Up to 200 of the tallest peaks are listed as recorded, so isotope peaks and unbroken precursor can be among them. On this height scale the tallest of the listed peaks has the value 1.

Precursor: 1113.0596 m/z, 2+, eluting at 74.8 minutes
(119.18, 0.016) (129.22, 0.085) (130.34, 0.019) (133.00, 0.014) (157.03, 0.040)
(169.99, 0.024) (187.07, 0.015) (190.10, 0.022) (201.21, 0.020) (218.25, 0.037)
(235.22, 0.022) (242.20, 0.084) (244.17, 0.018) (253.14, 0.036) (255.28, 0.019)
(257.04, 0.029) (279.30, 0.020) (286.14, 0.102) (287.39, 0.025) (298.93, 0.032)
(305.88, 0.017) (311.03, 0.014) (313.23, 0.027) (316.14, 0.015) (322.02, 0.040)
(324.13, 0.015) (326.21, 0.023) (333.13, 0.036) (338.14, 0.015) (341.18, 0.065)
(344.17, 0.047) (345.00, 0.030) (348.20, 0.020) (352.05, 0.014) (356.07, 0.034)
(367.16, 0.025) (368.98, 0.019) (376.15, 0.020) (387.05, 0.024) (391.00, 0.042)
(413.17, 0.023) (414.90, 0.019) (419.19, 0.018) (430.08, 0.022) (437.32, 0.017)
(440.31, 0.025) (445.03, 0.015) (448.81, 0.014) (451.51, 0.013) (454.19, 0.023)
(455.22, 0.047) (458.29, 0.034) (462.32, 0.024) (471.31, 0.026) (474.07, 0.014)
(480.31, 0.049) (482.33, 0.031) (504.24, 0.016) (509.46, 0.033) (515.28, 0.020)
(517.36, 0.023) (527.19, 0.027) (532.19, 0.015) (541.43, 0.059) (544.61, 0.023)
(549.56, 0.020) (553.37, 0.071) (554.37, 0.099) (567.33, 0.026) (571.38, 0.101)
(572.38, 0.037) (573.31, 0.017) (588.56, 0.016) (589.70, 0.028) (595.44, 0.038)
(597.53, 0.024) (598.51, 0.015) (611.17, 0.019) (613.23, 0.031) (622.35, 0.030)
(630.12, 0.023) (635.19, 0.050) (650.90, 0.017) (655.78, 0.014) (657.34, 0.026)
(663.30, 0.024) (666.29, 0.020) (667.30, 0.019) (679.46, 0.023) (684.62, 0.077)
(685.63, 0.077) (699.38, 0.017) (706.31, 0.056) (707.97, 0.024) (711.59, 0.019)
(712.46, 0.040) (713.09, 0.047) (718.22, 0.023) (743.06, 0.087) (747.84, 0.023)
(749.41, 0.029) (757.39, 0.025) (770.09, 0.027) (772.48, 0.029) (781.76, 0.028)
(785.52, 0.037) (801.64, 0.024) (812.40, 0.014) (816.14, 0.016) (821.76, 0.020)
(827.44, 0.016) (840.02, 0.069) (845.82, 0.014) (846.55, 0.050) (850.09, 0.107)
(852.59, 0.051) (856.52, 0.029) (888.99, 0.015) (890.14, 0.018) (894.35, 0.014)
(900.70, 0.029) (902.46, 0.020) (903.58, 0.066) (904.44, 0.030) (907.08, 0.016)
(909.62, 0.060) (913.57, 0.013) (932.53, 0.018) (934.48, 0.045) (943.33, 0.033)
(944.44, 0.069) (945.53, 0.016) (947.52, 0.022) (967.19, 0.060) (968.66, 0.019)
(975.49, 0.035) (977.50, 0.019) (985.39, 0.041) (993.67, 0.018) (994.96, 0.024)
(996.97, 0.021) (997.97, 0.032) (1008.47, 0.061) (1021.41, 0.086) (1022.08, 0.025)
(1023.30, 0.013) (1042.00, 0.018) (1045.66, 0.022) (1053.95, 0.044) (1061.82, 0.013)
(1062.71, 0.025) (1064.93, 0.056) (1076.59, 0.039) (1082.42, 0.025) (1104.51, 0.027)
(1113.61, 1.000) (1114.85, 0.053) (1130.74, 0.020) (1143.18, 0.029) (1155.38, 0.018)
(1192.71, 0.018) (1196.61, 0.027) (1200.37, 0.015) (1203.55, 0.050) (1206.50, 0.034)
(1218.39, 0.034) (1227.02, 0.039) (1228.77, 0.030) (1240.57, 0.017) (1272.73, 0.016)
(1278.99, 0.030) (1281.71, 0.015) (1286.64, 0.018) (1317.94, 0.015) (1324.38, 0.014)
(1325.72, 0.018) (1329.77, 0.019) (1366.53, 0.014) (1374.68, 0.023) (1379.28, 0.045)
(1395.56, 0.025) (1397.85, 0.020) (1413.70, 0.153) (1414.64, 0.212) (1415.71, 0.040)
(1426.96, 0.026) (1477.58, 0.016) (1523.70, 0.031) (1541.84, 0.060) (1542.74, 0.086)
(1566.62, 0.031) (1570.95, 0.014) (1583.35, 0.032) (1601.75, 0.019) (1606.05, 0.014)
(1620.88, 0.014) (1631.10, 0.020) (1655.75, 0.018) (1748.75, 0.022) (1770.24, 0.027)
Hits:
#1 ALGVTEIKPVSGEWYDFDAK, near certain, 99%
Bonds covered: 12 of 19
Taxon: Methylorubrum extorquens
Precursor neutral mass: 2224.105 Da
Identified fragments: y2 (218.25); y3 (333.13); y4 (480.31); y5 (595.44); y7 (944.44); y12 (1413.70); y13 (1541.84); y18++ (1021.41); b3 (242.20); b4 (341.18); b6 (571.38); b7 (684.62); b8 (812.40); b9 (909.62); b13 (1281.71); y1-H2O (129.22); y2-NH3 (201.21); y3-NH3 (316.14); y4-H2O (462.32); b6-H2O (553.37); b6 13C (572.38); y7 13C (945.53)

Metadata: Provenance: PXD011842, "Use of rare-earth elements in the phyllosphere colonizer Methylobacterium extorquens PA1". Species sampled: Methylorubrum extorquens PA1. Experimental condition: strain: PA1; material: bacterial cells. Digestion protease: trypsin. The instrument was Orbitrap Fusion, and the fragmentation method was HCD. Low-resolution MS/MS; allow 0.5 m/z on fragment masses.